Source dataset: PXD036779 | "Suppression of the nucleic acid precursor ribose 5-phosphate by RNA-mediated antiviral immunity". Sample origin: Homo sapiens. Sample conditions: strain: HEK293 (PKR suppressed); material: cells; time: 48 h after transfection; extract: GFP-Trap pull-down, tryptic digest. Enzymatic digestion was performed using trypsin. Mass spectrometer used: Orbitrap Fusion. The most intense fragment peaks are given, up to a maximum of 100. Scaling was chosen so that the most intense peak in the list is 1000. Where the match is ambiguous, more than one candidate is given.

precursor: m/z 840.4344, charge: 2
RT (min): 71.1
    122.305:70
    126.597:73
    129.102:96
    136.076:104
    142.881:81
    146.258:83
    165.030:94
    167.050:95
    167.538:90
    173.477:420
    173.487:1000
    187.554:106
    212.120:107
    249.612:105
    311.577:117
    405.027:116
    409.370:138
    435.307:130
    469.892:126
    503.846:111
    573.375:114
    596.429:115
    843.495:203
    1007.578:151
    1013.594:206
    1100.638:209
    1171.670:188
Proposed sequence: YGNSSASGIEILAIER (prob. 90%)
Mods: none
Calculated mass: 1678.8526 Da
Intensity explained: 20%
Cleavages seen: 4 of 15
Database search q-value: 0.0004
Protein match: TBC1 domain family member 23 (TBC1D23, Q9NUY8)
Location: 658-673
Organism: Homo sapiens
Neutral mass: 1678.854 Da
Order not fixed by the main ion series: Y1-S5, G8-I9, E10-R16
Annotated peaks:
mz,ion
843.495,y7
1013.594,y9 +GI
1100.638,y10 +S
1171.670,y11 +A
136.076,immonium Y